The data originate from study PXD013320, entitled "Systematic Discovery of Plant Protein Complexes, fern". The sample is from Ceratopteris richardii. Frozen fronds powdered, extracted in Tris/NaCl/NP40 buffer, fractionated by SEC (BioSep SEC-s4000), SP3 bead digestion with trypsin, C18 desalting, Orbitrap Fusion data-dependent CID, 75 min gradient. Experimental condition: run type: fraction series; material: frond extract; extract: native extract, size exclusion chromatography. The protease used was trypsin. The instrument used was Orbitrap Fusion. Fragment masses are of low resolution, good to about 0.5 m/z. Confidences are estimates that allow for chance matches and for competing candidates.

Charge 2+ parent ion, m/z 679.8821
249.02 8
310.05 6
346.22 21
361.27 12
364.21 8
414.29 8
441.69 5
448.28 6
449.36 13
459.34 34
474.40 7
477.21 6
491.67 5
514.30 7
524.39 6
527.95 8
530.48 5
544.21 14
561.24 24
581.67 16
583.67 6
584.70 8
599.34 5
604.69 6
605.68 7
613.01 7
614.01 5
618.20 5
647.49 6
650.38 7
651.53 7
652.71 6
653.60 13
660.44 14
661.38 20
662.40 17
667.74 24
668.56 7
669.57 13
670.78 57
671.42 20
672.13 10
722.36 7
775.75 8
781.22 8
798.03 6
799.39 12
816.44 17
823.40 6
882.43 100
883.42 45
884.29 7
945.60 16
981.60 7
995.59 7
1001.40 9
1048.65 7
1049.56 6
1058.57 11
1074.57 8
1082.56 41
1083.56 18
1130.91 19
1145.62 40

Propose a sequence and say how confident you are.
YLSIPLEELPGK, 0.99

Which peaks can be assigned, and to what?
249.02 → a2
346.22 → b3-H2O
364.21 → b3
414.29 → y4
441.69 → y8++
449.36 → a4
459.34 → b4-H2O
477.21 → b4
670.78 → p-H2O++
816.44 → b7
882.43 → y8
883.42 → y8 iso1
945.60 → b8
995.59 → y9
1058.57 → b9
1082.56 → y10
1083.56 → y10 iso1

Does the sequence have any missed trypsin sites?
The peptide contains none.